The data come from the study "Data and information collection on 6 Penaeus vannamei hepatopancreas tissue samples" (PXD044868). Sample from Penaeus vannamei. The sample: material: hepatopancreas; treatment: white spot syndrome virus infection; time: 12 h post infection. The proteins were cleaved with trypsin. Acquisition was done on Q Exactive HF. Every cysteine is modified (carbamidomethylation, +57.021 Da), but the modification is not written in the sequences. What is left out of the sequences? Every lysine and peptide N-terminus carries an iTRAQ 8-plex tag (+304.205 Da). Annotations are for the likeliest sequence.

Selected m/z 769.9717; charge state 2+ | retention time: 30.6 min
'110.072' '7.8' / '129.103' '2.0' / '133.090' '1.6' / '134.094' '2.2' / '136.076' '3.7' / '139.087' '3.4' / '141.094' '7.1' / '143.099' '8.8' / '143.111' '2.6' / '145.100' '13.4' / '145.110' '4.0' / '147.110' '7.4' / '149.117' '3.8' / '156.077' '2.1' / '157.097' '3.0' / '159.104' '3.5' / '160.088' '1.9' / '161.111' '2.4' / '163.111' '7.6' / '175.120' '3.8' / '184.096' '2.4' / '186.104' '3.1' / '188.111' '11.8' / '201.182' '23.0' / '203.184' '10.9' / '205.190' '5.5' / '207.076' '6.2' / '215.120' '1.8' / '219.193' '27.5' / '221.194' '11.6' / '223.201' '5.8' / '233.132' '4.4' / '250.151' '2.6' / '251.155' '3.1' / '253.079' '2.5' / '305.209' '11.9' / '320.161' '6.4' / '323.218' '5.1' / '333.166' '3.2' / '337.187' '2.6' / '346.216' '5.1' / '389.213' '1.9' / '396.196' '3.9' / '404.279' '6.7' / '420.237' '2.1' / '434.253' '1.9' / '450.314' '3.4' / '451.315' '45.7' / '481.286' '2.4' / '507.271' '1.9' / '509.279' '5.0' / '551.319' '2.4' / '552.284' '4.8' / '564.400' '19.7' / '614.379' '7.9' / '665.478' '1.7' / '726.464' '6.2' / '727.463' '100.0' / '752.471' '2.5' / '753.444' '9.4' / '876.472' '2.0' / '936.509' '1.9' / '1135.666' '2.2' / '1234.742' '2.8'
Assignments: 451.315 (y1 +K), 564.400 (y2 +I), 1135.666 (y8), 404.279 (b1 +V), 876.472 (b6), 305.209 (tag ion)
Hits:
- VTAGENVIK (prob. 98%)
Formula: C54[13C]14H119N17[15N]2O20 | Mass error: -0.0 ppm | Share of listed intensity explained: 18% | Bonds covered: 4 of 8 | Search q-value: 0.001 | From protein: cAMP-dependent protein kinase type II regulatory subunit (C7M84_015399, A0A3R7Q288) | Organism: Penaeus vannamei